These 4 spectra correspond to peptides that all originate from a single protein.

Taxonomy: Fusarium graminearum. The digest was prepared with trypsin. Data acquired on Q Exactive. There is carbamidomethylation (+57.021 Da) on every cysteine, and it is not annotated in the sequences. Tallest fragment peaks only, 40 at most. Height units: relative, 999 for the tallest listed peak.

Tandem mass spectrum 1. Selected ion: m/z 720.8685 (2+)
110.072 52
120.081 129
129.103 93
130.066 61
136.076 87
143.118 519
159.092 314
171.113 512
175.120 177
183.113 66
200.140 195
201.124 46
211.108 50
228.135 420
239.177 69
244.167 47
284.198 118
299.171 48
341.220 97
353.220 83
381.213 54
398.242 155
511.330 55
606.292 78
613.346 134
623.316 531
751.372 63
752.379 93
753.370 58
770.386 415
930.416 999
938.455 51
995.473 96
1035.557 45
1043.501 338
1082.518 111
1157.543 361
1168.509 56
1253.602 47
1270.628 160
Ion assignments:
- 120.081: imm(F)
- 136.076: imm(Y)
- 143.118: a(2)
- 171.113: b(2)
- 175.120: y(1)
- 200.140: internal LN-CO
- 228.135: internal LN
- 284.198: b(3)
- 341.220: internal LNI
- 381.213: b(4)-NH3
- 398.242: b(4)
- 511.330: b(5)
- 606.292: y(5)-NH3
- 623.316: y(5)
- 752.379: y(6)-H2O
- 770.386: y(6)
- 930.416: y(7)
- 1043.501: y(8)
- 1157.543: y(9)
- 1253.602: y(10)-NH3
- 1270.628: y(10)
Proposed sequence: AVLNICFPYTSR, 0.99

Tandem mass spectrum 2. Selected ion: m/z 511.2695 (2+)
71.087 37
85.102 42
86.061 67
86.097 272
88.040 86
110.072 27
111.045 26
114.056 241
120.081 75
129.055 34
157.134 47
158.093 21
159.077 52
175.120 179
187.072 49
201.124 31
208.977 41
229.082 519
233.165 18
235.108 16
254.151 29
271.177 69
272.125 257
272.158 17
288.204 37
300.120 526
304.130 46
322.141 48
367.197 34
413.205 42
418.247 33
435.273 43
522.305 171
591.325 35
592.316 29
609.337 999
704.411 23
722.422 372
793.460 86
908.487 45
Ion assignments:
- 86.061: a(1)
- 86.097: imm(L/I)
- 88.040: imm(D)
- 114.056: b(1)
- 120.081: imm(F)
- 158.093: y(1)-NH3
- 159.077: internal DA-CO
- 175.120: y(1)
- 187.072: internal DA
- 201.124: internal IS
- 229.082: b(2)
- 235.108: internal SF
- 271.177: y(2)-NH3
- 272.125: a(3)
- 288.204: y(2)
- 300.120: b(3)
- 304.130: internal SSF-H2O
- 322.141: internal SSF
- 413.205: b(4)
- 418.247: y(3)-NH3
- 435.273: y(3)
- 522.305: y(4)
- 591.325: y(5)-H2O
- 592.316: y(5)-NH3
- 609.337: y(5)
- 704.411: y(6)-H2O
- 722.422: y(6)
- 793.460: y(7)
- 908.487: y(8)
Proposed sequence: [+42.0106]-ADAISSFIR, 0.99

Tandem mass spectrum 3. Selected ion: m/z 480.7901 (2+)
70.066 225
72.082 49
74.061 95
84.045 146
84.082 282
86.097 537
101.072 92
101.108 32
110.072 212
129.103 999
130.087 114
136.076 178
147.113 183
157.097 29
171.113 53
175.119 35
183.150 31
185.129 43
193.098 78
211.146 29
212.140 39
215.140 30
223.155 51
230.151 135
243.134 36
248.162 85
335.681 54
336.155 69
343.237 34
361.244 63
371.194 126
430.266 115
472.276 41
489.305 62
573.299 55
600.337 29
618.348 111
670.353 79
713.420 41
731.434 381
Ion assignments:
- 74.061: a(1)
- 84.045: imm(E-H2O)
- 84.082: imm(K-NH3)
- 86.097: imm(L/I)
- 101.072: imm(Q)
- 101.108: imm(K)
- 129.103: y(1)-H2O
- 130.087: y(1)-NH3
- 147.113: y(1)
- 212.140: b(2)-H2O
- 215.140: internal LT
- 230.151: b(2)
- 243.134: internal LE
- 248.162: y(2)
- 343.237: b(3)
- 361.244: y(3)
- 371.194: internal LEQ
- 430.266: y(7)++
- 472.276: b(4)
- 489.305: y(4)
- 600.337: b(5)
- 618.348: y(5)
- 713.420: b(6)
- 731.434: y(6)
Proposed sequence: TKLEQLTK, 0.99

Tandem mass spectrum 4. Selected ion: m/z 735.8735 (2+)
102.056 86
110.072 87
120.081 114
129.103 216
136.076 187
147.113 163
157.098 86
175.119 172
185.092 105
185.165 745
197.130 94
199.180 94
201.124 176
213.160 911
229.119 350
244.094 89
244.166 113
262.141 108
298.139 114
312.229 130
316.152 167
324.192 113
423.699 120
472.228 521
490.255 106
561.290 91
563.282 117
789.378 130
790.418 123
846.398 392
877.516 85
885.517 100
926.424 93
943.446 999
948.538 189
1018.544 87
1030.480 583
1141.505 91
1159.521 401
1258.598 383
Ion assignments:
- 102.056: imm(E)
- 157.098: internal SP-CO
- 175.119: y(1)
- 185.092: internal SP
- 185.165: a(2)
- 201.124: internal VE-CO
- 213.160: b(2)
- 229.119: internal VE
- 298.139: internal VES-H2O
- 312.229: b(3)
- 316.152: internal VES
- 423.699: y(7)++
- 472.228: y(8)++
- 563.282: y(4)
- 846.398: y(7)
- 926.424: y(8)-NH3
- 943.446: y(8)
- 1030.480: y(9)
- 1141.505: y(10)-H2O
- 1159.521: y(10)
- 1258.598: y(11)
Proposed sequence: VIVESPPGEWAMR, 0.99

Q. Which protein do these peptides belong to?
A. Alkyl transferase (FUG_LOCUS431655, A0A2H3FIY1, Gibberella zeae).

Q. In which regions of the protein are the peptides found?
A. ADAISSFIR (2-10), VIVESPPGEWAMR (12-24), TKLEQLTK (113-120), AVLNICFPYTSR (162-173).

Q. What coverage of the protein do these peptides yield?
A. Coverage 12% (42/363 residues).